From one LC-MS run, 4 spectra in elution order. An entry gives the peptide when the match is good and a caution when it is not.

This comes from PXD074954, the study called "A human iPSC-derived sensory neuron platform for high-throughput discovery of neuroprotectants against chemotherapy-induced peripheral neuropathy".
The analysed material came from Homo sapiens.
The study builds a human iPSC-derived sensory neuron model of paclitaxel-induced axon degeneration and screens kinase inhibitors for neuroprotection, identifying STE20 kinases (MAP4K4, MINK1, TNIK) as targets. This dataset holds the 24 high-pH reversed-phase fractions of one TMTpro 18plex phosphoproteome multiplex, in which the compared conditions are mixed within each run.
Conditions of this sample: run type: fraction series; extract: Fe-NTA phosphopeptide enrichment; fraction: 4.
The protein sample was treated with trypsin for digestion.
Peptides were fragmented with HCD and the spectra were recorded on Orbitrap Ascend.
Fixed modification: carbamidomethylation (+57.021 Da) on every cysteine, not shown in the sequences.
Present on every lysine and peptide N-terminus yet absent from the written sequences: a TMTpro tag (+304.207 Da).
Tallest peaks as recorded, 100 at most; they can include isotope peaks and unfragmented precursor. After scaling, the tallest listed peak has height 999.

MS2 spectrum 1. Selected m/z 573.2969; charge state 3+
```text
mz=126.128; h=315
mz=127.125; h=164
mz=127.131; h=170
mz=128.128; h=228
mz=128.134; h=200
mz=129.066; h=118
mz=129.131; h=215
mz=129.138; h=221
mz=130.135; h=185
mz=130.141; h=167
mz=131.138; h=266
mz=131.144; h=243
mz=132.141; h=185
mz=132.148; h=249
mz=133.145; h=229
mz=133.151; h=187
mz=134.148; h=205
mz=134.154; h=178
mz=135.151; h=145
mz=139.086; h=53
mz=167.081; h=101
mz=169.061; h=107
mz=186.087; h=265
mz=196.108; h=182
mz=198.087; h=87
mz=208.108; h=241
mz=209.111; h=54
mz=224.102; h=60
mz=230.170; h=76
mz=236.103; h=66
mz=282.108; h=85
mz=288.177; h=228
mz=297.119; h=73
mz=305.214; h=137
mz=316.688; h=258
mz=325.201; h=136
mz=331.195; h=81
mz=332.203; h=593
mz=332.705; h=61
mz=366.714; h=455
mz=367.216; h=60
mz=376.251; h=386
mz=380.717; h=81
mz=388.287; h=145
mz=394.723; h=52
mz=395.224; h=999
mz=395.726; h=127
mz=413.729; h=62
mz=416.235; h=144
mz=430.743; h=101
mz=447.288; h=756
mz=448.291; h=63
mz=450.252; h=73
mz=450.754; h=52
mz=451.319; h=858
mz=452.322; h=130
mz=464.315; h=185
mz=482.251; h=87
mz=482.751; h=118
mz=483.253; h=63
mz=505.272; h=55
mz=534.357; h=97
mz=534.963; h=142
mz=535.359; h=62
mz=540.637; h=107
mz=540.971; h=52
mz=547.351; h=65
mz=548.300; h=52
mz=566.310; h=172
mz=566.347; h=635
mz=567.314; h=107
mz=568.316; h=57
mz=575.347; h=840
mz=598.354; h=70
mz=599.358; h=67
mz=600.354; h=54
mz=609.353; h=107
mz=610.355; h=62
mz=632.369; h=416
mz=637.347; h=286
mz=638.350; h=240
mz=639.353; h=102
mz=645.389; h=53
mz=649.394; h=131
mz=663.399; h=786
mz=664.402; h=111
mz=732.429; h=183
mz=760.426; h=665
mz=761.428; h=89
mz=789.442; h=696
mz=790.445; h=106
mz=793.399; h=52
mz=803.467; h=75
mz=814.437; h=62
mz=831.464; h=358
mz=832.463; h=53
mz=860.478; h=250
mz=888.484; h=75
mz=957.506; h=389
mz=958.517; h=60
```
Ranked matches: {"AAQGQAGS(ph)PDK": "99%"}
Chemical formula: C57[13C]14H119N16[15N]4O26P; Theoretical neutral mass: 1716.8693 Da; Matched intensity: 75%; Bond coverage: 10 of 10; Order not fixed by the main ion series: none
Fragment assignments: 126.128 [reporter], 127.125 [reporter], 127.131 [reporter], 128.128 [reporter], 128.134 [reporter], 129.066 [AG internal], 129.131 [reporter], 129.138 [reporter], 130.135 [reporter], 130.141 [reporter], 131.138 [reporter], 131.144 [reporter], 132.141 [reporter], 132.148 [reporter], 133.145 [reporter], 133.151 [reporter], 134.148 [reporter], 134.154 [reporter], 135.151 [reporter], 186.087 [QG internal], 305.214 [whole tag], 332.203 [y3^2], 332.705 [y3^2 13C], 366.714 [y4-H3PO4^2], 367.216 [y4-H3PO4^2 13C], 376.251 [b1], 395.224 [y5-H3PO4^2], 395.726 [y5-H3PO4^2 13C], 430.743 [y6-H3PO4^2], 447.288 [b2], 448.291 [b2 13C], 451.319 [y1], 452.322 [y1 13C], 540.637 [p-H3PO4^3], 540.971 [p-H3PO4^3 13C], 547.351 [a3], 566.347 [y2], 575.347 [b3], 632.369 [b4], 645.389 [y3-H2O], 663.399 [y3], 664.402 [y3 13C], 732.429 [a5], 760.426 [b5], 761.428 [b5 13C], 789.442 [y5-H3PO4], 790.445 [y5-H3PO4 13C], 803.467 [a6], 814.437 [b6-NH3], 831.464 [b6], 832.463 [b6 13C], 860.478 [y6-H3PO4], 888.484 [b7], 957.506 [b8-H3PO4], 958.517 [b8-H3PO4 13C]

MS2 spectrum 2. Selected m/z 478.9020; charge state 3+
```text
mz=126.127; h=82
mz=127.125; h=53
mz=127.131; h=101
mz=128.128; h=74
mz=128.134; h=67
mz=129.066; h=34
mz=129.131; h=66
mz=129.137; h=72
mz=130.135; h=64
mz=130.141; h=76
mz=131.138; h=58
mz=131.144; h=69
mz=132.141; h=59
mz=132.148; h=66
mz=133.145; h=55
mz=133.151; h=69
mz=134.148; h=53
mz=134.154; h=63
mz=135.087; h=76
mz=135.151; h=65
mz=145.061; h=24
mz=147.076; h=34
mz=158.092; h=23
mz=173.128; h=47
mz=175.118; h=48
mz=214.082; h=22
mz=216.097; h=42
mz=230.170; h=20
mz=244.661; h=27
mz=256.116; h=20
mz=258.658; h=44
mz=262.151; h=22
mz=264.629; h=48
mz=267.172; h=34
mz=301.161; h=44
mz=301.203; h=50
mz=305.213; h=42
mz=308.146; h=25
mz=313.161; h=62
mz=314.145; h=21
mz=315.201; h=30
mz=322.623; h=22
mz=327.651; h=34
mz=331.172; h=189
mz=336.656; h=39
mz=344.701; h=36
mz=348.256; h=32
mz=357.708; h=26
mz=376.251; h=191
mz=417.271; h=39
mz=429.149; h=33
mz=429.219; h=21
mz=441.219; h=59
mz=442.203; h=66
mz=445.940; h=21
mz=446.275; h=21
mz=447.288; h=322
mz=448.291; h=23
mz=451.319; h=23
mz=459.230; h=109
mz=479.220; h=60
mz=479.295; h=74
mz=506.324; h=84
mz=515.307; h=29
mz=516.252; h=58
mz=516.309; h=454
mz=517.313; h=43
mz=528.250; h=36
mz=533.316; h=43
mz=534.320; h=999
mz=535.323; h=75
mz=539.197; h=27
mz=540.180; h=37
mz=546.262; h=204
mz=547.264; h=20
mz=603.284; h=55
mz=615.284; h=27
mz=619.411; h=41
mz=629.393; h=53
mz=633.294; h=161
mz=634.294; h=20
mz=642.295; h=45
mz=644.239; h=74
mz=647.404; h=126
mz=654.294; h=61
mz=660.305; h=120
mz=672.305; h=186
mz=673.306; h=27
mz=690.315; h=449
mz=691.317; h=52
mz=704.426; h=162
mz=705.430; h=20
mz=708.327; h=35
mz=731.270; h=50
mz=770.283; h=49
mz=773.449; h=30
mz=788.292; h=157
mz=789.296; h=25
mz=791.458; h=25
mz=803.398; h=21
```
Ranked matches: {"AASLGSSQSS(ph)R": "55%", "AASLGSSQS(ph)SR": "45%"}
Fragment assignments (first sequence): 126.127 [reporter], 127.125 [reporter], 127.131 [reporter], 128.128 [reporter], 128.134 [reporter], 129.131 [reporter], 129.137 [reporter], 130.135 [reporter], 130.141 [reporter], 131.138 [reporter], 131.144 [reporter], 132.141 [reporter], 132.148 [reporter], 133.145 [reporter], 133.151 [reporter], 134.148 [reporter], 134.154 [reporter], 135.151 [reporter], 145.061 [GS internal], 158.092 [y1-NH3], 175.118 [y1], 216.097 [SQ internal], 305.213 [whole tag], 322.623 [y5^2], 331.172 [y3-H3PO4], 348.256 [a1], 376.251 [b1], 429.149 [y3], 447.288 [b2], 448.291 [b2 13C], 459.230 [y4-H3PO4], 506.324 [a3], 516.309 [b3-H2O], 517.313 [b3-H2O 13C], 534.320 [b3], 535.323 [b3 13C], 539.197 [y4-H2O], 540.180 [y4-NH3], 546.262 [y5-H3PO4], 547.264 [y5-H3PO4 13C], 619.411 [a4], 629.393 [b4-H2O], 633.294 [y6-H3PO4], 634.294 [y6-H3PO4 13C], 644.239 [y5], 647.404 [b4], 690.315 [y7-H3PO4], 691.317 [y7-H3PO4 13C], 704.426 [b5], 705.430 [b5 13C], 731.270 [y6], 770.283 [y7-H2O], 773.449 [b6-H2O], 788.292 [y7], 789.296 [y7 13C], 791.458 [b6], 803.398 [y8-H3PO4]

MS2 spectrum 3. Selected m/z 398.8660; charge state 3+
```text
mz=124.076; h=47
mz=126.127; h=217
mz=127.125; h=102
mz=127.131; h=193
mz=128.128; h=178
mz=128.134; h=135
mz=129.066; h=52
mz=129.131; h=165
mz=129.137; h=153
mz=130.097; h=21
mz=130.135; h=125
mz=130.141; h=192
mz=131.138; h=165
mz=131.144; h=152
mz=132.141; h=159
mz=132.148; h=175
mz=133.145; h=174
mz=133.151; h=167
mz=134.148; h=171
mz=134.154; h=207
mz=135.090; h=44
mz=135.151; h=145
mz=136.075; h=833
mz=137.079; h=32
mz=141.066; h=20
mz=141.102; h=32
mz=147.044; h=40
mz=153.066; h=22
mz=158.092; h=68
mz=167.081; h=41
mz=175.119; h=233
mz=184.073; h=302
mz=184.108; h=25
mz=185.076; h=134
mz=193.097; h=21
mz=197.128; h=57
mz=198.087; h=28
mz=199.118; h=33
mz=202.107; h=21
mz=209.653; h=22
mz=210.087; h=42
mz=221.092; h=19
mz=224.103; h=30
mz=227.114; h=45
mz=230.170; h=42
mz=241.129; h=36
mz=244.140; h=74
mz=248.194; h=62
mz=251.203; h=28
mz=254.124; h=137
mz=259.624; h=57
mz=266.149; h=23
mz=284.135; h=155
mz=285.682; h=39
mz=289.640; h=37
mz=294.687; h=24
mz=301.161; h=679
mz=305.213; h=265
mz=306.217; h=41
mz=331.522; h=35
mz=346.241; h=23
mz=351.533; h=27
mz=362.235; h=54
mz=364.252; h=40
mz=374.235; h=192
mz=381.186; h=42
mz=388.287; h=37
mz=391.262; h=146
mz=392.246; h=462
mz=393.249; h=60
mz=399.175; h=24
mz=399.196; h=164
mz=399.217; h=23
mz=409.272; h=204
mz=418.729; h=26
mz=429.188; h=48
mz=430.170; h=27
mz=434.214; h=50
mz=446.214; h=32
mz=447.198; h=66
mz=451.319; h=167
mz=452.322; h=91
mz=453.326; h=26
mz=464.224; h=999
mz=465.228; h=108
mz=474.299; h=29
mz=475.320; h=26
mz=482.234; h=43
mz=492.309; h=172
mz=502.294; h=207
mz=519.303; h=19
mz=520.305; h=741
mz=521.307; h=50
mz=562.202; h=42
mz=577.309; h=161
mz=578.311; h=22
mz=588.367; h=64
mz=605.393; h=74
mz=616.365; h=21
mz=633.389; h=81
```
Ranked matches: {"SQIYGS(ph)R": "75%", "anything else": "25%"}
Fragment assignments: 126.127 [reporter], 127.125 [reporter], 127.131 [reporter], 128.128 [reporter], 128.134 [reporter], 129.131 [reporter], 129.137 [reporter], 130.135 [reporter], 130.141 [reporter], 131.138 [reporter], 131.144 [reporter], 132.141 [reporter], 132.148 [reporter], 133.145 [reporter], 133.151 [reporter], 134.148 [reporter], 134.154 [reporter], 135.151 [reporter], 136.075 [imm(Y)], 137.079 [imm(Y) 13C], 158.092 [y1-NH3], 175.119 [y1], 193.097 [YG-CO internal], 221.092 [YG internal], 244.140 [y2-H3PO4], 301.161 [y3-H3PO4], 305.213 [whole tag], 306.217 [whole tag 13C], 364.252 [a1], 392.246 [b1], 393.249 [b1 13C], 464.224 [y4-H3PO4], 465.228 [y4-H3PO4 13C], 492.309 [a2], 502.294 [b2-H2O], 520.305 [b2], 521.307 [b2 13C], 562.202 [y4], 577.309 [y5-H3PO4], 578.311 [y5-H3PO4 13C], 605.393 [a3], 616.365 [b3-NH3], 633.389 [b3]

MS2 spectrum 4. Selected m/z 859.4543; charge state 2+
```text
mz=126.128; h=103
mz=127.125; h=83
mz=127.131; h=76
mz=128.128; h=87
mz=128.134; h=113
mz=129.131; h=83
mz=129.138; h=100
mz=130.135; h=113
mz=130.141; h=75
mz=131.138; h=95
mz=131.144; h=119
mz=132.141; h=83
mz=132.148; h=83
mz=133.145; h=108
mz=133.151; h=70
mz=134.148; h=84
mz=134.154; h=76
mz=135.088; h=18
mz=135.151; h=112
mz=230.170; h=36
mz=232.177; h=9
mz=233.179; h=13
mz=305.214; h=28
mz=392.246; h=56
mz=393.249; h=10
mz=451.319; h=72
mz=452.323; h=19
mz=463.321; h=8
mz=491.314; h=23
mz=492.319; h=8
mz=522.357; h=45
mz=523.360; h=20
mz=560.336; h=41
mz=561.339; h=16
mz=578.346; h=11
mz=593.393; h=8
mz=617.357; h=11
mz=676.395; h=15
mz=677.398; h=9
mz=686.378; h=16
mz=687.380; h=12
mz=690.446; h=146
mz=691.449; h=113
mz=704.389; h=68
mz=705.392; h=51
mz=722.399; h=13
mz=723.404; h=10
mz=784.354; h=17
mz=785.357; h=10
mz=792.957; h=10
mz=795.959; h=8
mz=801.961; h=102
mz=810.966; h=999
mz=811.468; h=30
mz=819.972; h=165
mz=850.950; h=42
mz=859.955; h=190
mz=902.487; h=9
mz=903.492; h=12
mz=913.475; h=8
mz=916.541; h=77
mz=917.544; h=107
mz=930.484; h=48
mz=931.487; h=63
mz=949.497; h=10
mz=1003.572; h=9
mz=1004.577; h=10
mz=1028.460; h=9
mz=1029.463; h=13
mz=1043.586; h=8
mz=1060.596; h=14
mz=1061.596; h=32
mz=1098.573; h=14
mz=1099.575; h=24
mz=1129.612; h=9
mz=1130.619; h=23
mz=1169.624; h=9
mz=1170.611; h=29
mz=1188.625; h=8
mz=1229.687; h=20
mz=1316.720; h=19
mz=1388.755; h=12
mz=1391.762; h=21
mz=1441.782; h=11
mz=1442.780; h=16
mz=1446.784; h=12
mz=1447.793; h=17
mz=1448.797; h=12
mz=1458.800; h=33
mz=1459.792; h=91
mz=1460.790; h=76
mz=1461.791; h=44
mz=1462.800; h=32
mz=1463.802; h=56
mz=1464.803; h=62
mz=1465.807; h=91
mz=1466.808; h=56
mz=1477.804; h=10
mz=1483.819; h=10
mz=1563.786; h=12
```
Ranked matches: {"SVS(ph)GSPEPAAK": "75%", "SVSGS(ph)PEPAAK": "25%"}
Fragment assignments (first sequence): 126.128 [reporter], 127.125 [reporter], 127.131 [reporter], 128.128 [reporter], 128.134 [reporter], 129.131 [reporter], 129.138 [reporter], 130.135 [reporter], 130.141 [reporter], 131.138 [reporter], 131.144 [reporter], 132.141 [reporter], 132.148 [reporter], 133.145 [reporter], 133.151 [reporter], 134.148 [reporter], 134.154 [reporter], 135.151 [reporter], 305.214 [whole tag], 392.246 [b1], 393.249 [b1 13C], 451.319 [y1], 452.323 [y1 13C], 463.321 [a2], 491.314 [b2], 492.319 [b2 13C], 522.357 [y2], 523.360 [y2 13C], 560.336 [b3-H3PO4], 561.339 [b3-H3PO4 13C], 593.393 [y3], 617.357 [b4-H3PO4], 690.446 [y4], 691.449 [y4 13C], 704.389 [b5-H3PO4], 705.392 [b5-H3PO4 13C], 784.354 [b5-H2O], 785.357 [b5-H2O 13C], 916.541 [y6], 930.484 [b7-H3PO4], 1003.572 [y7], 1004.577 [y7 13C], 1028.460 [b7], 1060.596 [y8], 1098.573 [b9-H3PO4], 1129.612 [y9-H3PO4]